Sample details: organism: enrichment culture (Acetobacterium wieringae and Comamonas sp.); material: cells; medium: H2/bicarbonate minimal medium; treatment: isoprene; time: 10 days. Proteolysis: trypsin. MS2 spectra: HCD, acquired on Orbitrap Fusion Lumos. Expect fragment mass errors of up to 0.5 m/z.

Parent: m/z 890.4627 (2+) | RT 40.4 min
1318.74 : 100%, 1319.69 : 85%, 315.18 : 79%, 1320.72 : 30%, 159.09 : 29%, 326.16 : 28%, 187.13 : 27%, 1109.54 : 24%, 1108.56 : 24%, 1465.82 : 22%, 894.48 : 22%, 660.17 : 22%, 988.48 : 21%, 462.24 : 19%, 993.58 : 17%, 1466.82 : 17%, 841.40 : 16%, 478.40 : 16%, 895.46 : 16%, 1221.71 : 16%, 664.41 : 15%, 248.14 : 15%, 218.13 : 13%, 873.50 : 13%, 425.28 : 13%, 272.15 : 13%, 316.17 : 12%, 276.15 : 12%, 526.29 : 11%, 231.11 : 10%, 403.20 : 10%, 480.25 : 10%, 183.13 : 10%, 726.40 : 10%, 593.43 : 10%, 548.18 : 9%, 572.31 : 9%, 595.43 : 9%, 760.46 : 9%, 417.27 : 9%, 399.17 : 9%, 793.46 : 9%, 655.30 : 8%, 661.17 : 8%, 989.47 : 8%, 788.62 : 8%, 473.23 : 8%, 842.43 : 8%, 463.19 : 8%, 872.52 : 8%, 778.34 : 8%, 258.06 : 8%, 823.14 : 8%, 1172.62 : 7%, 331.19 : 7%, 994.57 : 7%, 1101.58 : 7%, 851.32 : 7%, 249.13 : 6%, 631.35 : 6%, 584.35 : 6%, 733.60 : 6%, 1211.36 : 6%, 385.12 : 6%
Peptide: SVQFPIDVTEADFIAK - 0.99
Modifications: none
Molecular formula: C82H126N18O26
Error: +1.0 ppm
Cleavages seen: 13 of 15
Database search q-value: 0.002
Fragment annotation:
218.13 y2 +AK
331.19 y3 +I
478.40 y4 +F
593.43 y5 +D
664.41 y6 +A
793.46 y7 +E
894.48 y8 +T
993.58 y9 +V
1108.56 y10 +D
1221.71 y11 +I
1318.74 y12 +P
660.17 y12++
1465.82 y13 +F
733.60 y13++
187.13 b2 +SV
315.18 b3 +Q
462.24 b4 +F
788.62 y14-H2O++
655.30 b6-NH3
159.09 a2
895.46 y8 13C
994.57 y9 13C
1319.69 y12 13C
1466.82 y13 13C